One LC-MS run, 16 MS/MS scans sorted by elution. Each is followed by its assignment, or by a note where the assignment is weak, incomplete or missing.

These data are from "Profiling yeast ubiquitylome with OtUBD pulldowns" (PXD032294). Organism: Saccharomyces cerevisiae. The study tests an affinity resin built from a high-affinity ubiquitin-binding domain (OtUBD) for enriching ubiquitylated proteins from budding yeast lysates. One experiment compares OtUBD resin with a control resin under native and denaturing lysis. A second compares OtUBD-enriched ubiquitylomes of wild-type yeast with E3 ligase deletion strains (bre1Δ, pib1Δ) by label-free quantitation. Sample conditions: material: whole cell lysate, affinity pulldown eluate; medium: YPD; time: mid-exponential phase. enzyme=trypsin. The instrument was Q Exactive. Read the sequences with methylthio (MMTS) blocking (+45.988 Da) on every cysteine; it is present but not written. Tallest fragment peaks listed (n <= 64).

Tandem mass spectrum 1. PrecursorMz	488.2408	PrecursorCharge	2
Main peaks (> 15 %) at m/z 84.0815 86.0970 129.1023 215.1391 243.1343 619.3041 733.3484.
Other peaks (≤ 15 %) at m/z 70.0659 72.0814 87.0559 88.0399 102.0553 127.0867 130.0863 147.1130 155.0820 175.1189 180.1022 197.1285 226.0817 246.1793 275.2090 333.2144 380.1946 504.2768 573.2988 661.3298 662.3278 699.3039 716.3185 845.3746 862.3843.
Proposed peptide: LENN(deam)GNSVK
Confidence: very high, 98%
Intensity explained: 86%
Taxon: Saccharomyces cerevisiae
Peak annotations:
72.0814 immonium V
84.0815 immonium K-17
86.0970 immonium L/I
87.0559 immonium N
102.0553 immonium E
129.1023 y1-18
130.0863 y1-17
147.1130 y1
215.1391 a2
243.1343 b2
246.1793 y2
333.2144 y3
504.2768 y5
619.3041 y6
716.3185 y7-17
733.3484 y7
862.3843 y8

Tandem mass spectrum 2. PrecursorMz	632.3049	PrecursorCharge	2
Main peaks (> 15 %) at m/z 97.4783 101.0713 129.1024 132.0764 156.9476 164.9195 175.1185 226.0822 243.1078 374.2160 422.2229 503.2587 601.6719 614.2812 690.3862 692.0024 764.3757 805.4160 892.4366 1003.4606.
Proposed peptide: NQQQNDLSSTK picked at isotope +1
Confidence: high, 90%
Intensity explained: 33%
Taxon: Saccharomyces cerevisiae
Peak annotations:
101.0713 immonium Q
129.1024 y1-18
226.0822 b2-17
243.1078 b2
422.2229 y4
764.3757 y7
892.4366 y8
1003.4606 y9-17

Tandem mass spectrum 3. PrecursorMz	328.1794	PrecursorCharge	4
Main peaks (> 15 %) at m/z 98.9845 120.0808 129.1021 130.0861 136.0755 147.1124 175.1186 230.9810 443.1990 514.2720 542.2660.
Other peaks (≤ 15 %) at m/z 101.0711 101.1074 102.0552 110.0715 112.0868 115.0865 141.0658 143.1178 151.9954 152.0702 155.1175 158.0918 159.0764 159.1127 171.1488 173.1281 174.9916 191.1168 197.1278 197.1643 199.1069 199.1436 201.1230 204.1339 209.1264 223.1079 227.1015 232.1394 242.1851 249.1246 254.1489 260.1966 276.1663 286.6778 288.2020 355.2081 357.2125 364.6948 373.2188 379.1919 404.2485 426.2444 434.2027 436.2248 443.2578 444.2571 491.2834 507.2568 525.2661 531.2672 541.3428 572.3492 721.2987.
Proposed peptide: KLDESYKAPTR picked at isotope +2
Confidence: high, 90%
Intensity explained: 15%
Taxon: Saccharomyces cerevisiae
Peak annotations:
101.1074 a1
102.0552 immonium E
112.0868 immonium R-17
136.0755 immonium Y
158.0918 y1-17
175.1186 y1
242.1851 b2
276.1663 y2
286.6778 y5^2+
355.2081 y3-18
357.2125 b3
373.2188 y3
426.2444 y4-18
444.2571 y4
572.3492 y5

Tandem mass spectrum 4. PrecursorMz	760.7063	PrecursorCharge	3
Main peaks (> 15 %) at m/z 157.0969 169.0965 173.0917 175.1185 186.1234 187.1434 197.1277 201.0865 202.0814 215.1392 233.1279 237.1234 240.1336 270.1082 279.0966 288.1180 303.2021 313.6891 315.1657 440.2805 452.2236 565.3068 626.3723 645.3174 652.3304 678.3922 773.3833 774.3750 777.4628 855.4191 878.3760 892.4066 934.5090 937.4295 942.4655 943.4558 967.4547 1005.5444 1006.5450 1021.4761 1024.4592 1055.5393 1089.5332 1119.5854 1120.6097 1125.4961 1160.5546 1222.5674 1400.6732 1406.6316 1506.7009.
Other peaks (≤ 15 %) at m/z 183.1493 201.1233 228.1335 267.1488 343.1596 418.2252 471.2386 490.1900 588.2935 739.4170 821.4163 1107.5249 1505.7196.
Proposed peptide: LQKASMDSNNANATQSRSISR picked at isotope +1
Confidence: very low, 15%
Alternative assignments: LQKASMDSNNAN(deam)ATQSRSISR - very low, 10%; LQKASMDSNN(deam)ANATQSRSISR - very low, 10%; LQKASMDSN(deam)NANATQSRSISR - very low, 10%
A deamidated peptide is hard to tell from a heavier isotope of the unmodified one.
Peak annotations (best match):
175.1185 y1
774.3750 b7
934.5090 y8
1005.5444 y9
1006.5450 y9 isotope
1119.5854 y10
1160.5546 b11
1400.6732 y13-18
1505.7196 y14

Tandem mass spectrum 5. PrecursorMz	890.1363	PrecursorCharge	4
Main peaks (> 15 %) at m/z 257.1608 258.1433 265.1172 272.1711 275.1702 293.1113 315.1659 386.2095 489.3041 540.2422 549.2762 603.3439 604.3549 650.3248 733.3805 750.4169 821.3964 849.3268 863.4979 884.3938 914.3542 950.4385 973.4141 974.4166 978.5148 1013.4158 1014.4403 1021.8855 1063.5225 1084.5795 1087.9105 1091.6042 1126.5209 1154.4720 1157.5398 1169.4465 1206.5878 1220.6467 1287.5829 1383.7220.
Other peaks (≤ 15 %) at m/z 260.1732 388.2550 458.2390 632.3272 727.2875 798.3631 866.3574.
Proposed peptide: HQHHPNDSNSPSDEDESEMYELDLFNTLQK picked at isotope +1
Confidence: very high, 99%
Intensity explained: 47%
Taxon: Saccharomyces cerevisiae
Peak annotations:
257.1608 y2-18
258.1433 y2-17
265.1172 internal YE-28
275.1702 y2
293.1113 internal YE
388.2550 y3
489.3041 y4
540.2422 b4
603.3439 y5
727.2875 b13^2+
733.3805 y6-17
750.4169 y6
849.3268 b15^2+
863.4979 y7
866.3574 b7
978.5148 y8
1021.8855 b18^2+
1091.6042 y9
1154.4720 b10
1220.6467 y10
1383.7220 y11

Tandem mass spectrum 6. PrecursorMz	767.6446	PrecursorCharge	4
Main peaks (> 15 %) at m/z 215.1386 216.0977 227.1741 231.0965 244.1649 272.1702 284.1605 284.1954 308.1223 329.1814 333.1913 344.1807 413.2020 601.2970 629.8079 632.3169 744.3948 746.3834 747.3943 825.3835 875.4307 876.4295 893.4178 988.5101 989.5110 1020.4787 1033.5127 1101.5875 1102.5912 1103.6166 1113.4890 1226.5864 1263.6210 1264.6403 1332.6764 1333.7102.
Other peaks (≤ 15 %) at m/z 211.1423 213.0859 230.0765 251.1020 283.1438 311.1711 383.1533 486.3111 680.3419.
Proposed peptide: TNLLGDNFKN(deam)GTNITVVPDIISHNQDPK picked at isotope +2
Confidence: moderate, 70%
Alternative assignments: TNLLGDNFKNGTN(deam)ITVVPDIISHNQDPK picked at isotope +2 - very low, 15%; TNLLGDN(deam)FKNGTNITVVPDIISHNQDPK picked at isotope +2 - very low, 5%
Taxon: Saccharomyces cerevisiae
Peak annotations (best match):
216.0977 b2
244.1649 y2
284.1954 internal LLG
311.1711 b3-18
329.1814 b3
413.2020 y7^2+
601.2970 y5
629.8079 b12-18^2+
632.3169 y11^2+
825.3835 y7
875.4307 b8
876.4295 b8 isotope
1263.6210 y11

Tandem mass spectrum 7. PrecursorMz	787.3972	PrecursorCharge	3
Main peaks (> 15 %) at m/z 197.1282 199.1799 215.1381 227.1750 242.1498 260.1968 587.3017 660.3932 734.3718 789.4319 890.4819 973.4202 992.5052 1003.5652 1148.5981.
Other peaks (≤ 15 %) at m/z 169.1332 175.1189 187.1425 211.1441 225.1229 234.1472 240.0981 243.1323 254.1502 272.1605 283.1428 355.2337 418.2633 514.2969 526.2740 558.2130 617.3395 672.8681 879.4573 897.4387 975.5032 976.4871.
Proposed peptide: SKEELFYENSQLTEEISALK picked at isotope +2
Confidence: high, 90%
Intensity explained: 42%
Taxon: Saccharomyces cerevisiae
Peak annotations:
254.1502 internal ISA-18
260.1968 y2
272.1605 internal ISA
418.2633 y4
587.3017 b5
660.3932 y6
734.3718 b6
789.4319 y7
890.4819 y8
897.4387 b7
1003.5652 y9

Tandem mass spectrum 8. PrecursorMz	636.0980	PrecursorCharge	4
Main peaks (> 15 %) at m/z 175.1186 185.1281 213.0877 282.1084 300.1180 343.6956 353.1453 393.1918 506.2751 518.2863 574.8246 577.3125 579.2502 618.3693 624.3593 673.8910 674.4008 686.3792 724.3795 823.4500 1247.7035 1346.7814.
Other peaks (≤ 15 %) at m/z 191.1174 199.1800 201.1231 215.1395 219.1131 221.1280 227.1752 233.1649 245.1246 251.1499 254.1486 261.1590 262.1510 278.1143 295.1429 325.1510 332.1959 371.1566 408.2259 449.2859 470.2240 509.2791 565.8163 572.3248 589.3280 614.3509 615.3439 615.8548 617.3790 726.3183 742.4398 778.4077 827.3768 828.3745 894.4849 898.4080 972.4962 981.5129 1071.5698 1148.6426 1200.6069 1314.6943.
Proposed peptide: KLAQHNIETLVVPDSAVFALMSR picked at isotope +2
Confidence: very high, 99%
Intensity explained: 64%
Taxon: Saccharomyces cerevisiae
Peak annotations:
175.1186 y1
185.1281 internal LA
191.1174 internal FA-28
213.0877 internal PD
215.1395 internal TL
219.1131 internal FA
245.1246 y2-17
262.1510 y2
282.1084 internal PDS-18
300.1180 internal PDS
332.1959 internal FAL
371.1566 internal PDSA
393.1918 y3
470.2240 internal PDSAV
506.2751 y4
509.2791 b9-18^2+
518.2863 b9^2+
565.8163 b10-18^2+
574.8246 b10^2+
577.3125 y5
624.3593 b11^2+
673.8910 b12^2+
724.3795 y6
823.4500 y7
894.4849 y8
981.5129 y9
1148.6426 b10
1247.7035 b11
1346.7814 b12

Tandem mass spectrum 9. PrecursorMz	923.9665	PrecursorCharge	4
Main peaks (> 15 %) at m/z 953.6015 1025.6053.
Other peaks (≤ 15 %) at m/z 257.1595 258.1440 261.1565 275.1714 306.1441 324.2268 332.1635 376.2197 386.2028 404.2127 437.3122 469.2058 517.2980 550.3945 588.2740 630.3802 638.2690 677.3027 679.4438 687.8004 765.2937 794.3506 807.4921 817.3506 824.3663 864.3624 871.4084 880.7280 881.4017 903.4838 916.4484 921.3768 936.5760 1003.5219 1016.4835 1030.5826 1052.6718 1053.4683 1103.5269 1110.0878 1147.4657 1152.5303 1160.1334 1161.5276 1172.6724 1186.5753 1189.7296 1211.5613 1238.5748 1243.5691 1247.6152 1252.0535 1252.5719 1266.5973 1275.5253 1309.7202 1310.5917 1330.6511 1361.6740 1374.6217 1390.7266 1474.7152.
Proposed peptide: IAM(ox)FCHVGPEQVVNVHDVNSTYHVPLLLLEQK picked at isotope +1
Confidence: very high, 98%
Intensity explained: 59%
Taxon: Saccharomyces cerevisiae
Peak annotations:
257.1595 y2-18
258.1440 y2-17
275.1714 y2
324.2268 internal PLL
332.1635 b3
386.2028 y3-18
404.2127 y3
437.3122 internal PLLL
517.2980 y4
550.3945 internal PLLLL
630.3802 y5
638.2690 b11^2+
687.8004 b12^2+
765.2937 b6
794.3506 b14^2+
864.3624 b7
880.7280 b23^3+
921.3768 b8
936.5760 y8-17
953.6015 y8
1052.6718 y9
1110.0878 y19^2+
1147.4657 b10
1161.5276 b21-18^2+
1189.7296 y10
1252.0535 b22^2+
1275.5253 b11
1310.5917 b12-64

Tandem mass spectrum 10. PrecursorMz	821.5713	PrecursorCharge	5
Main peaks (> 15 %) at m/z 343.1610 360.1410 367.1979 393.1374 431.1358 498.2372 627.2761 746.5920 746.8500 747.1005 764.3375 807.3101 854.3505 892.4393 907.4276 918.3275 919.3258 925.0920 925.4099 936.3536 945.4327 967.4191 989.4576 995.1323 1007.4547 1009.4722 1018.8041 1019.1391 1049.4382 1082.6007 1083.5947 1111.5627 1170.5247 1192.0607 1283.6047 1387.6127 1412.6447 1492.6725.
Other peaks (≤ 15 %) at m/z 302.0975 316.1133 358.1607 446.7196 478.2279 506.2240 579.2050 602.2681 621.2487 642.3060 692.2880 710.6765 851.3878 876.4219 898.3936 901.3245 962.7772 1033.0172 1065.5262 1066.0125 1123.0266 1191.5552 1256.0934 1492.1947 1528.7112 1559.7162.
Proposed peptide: LDNYDADEIAPLCIEHDLKEEAFEIYDKHEMYGK picked at isotope +1
Confidence: very high, 99%
Intensity explained: 68%
Taxon: Saccharomyces cerevisiae
Peak annotations:
302.0975 internal DAD
316.1133 internal ADE
343.1610 b3
358.1607 internal DEI
360.1410 internal PLC
367.1979 y3
393.1374 internal DNY
446.7196 y7^2+
478.2279 a4
498.2372 y4
506.2240 b4
602.2681 internal PLCIE
621.2487 b5
627.2761 y5
642.3060 y10^2+
692.2880 b6
710.6765 y17^3+
764.3375 y6
807.3101 b7
892.4393 y7
919.3258 b8-17
925.0920 y22^3+
936.3536 b8
962.7772 y23^3+
989.4576 y8-18
995.1323 y24^3+
1007.4547 y8
1018.8041 y25^3+
1019.1391 y25^3+ isotope
1049.4382 b9
1065.5262 y17^2+
1123.0266 y18^2+
1170.5247 y9
1191.5552 y19^2+
1192.0607 y19^2+ isotope
1256.0934 y20^2+
1283.6047 y10
1412.6447 y11
1492.1947 y24^2+
1559.7162 y12

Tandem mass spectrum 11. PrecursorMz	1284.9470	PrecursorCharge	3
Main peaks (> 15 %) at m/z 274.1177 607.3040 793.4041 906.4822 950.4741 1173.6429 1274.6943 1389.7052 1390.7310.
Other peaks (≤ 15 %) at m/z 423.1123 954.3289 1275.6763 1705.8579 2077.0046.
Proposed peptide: SWCWYEAIPHISNSSNIIDSIDTPGIISVSGTGSAK picked at isotope +1
Confidence: low, 55%
Peak annotations:
274.1177 b2
423.1123 b3
607.3040 y7
793.4041 y9
906.4822 y10
954.3289 b7-18
1173.6429 y13
1274.6943 y14
1389.7052 y15

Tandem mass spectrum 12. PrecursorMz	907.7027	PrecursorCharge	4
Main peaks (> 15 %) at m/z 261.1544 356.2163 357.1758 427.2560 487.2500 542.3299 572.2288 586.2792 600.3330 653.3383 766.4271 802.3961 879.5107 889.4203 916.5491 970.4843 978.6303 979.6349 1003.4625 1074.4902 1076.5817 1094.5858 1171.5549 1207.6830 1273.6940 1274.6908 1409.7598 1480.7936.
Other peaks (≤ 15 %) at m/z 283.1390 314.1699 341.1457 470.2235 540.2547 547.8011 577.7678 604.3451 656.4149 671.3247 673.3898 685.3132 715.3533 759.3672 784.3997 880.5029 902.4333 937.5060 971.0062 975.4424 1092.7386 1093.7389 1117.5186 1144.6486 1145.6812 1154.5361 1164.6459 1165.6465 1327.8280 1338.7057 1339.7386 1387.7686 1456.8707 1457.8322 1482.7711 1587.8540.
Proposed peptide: TGIMHLLLSQLMAASEKDWLSEPANSSDLPENK picked at isotope +2
Confidence: very high, 99%
Intensity explained: 57%
Taxon: Saccharomyces cerevisiae
Peak annotations:
261.1544 y2
283.1390 internal PAN
341.1457 internal PEN
470.2235 y4-17
487.2500 y4
540.2547 b5
547.8011 b10^2+
572.2288 internal PANSSD
577.7678 y11-17^2+
586.2792 y11^2+
600.3330 y5
604.3451 b11^2+
653.3383 b6
685.3132 y13-18^2+
715.3533 y6
766.4271 b7
802.3961 y7
879.5107 b8
889.4203 y8
970.4843 b18^2+
1003.4625 y9
1074.4902 y10
1076.5817 b10-18
1094.5858 b10
1154.5361 y11-17
1171.5549 y11
1207.6830 b11
1338.7057 b12
1409.7598 b13
1480.7936 b14

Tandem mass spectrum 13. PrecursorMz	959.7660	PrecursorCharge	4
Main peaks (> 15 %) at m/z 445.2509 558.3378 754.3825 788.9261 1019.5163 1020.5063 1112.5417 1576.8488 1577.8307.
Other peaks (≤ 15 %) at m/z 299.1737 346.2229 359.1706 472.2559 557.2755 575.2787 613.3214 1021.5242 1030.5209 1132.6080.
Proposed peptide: ANERPSVPFNLTSFALTLNALPPHLIPYLAPTDSR picked at isotope +3
Confidence: low, 55%
Alternative assignments: ANERPSVPFNLTSFALTLN(deam)ALPPHLIPYLAPTDSR picked at isotope +2 - very low, 5%
A deamidated peptide is hard to tell from a heavier isotope of the unmodified one.
Peak annotations (best match):
299.1737 internal LNA
359.1706 y3-18
472.2559 internal PFNL
557.2755 y5-18
558.3378 internal PPHLI
575.2787 y5
613.3214 b11^2+
754.3825 b7
788.9261 y14^2+
1019.5163 y9
1112.5417 b10
1132.6080 y10
1576.8488 y14

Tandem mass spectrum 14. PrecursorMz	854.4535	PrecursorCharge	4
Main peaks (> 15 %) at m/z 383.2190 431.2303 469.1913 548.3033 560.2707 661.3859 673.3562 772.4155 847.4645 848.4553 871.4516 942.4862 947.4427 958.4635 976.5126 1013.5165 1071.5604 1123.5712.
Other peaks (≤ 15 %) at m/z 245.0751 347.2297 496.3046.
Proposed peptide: VM(ox)IAEIPTLAIDSVEVETNTTVLADEFIAHR picked at isotope +1
Confidence: moderate, 80%
Alternative assignments: VM(ox)IAEIPTLAIDSVEVETN(deam)TTVLADEFIAHR - very low, 5%
A deamidated peptide is hard to tell from a heavier isotope of the unmodified one.
Taxon: Saccharomyces cerevisiae
Peak annotations (best match):
245.0751 internal DE
383.2190 y3
431.2303 b4
496.3046 y4
560.2707 b5
673.3562 b6
772.4155 y6
871.4516 b8
958.4635 y8
1013.5165 y18-18^2+
1071.5604 y9
1123.5712 y20^2+

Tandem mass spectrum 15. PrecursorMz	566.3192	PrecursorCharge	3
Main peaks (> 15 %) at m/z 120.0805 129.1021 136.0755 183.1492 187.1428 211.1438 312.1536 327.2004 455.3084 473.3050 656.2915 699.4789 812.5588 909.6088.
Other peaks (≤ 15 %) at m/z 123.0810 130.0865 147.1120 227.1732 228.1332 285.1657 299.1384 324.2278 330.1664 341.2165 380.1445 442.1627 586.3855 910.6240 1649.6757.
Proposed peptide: YYDTLMPLLLNVLK picked at isotope +1
Confidence: very high, 99%
Intensity explained: 86%
Taxon: Saccharomyces cerevisiae
Peak annotations:
129.1021 y1-18
130.0865 y1-17
136.0755 immonium Y
147.1120 y1
183.1492 internal PL-28
211.1438 internal PL
227.1732 internal LL
228.1332 internal LN
299.1384 a2
312.1536 internal DTL-18
324.2278 internal PLL
327.2004 internal LNV
330.1664 internal DTL
341.2165 internal LLN
380.1445 internal YDT
442.1627 b3
455.3084 y8^2+
473.3050 y4
586.3855 y5
656.2915 b5
699.4789 y6
812.5588 y7
909.6088 y8

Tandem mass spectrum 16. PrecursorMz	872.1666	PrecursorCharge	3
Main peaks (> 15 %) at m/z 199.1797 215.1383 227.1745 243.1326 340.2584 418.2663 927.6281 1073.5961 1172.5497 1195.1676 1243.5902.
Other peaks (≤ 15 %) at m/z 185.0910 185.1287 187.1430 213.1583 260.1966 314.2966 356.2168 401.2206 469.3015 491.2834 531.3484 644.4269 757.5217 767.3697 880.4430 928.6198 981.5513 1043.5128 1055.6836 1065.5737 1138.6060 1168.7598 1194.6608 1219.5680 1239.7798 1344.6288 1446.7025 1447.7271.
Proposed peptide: IILEPSPFNENVALQGLLLLSAIK with a sodium ion in place of a proton (+21.982 Da); the site is not settled
Confidence: high, 90%
Taxon: Saccharomyces cerevisiae
Peak annotations:
185.0910 internal PS
185.1287 internal AL
199.1797 a2
215.1383 internal LE-28
227.1745 b2
243.1326 internal LE
260.1966 y2
340.2584 b3
356.2168 internal ILE
418.2663 y4
469.3015 b4
531.3484 y5
644.4269 y6
757.5217 y7
927.6281 y9
981.5513 y18^2+
1055.6836 y10
1073.5961 y20^2+
1168.7598 y11
1194.6608 y22^2+
1195.1676 y22^2+ isotope
1446.7025 b13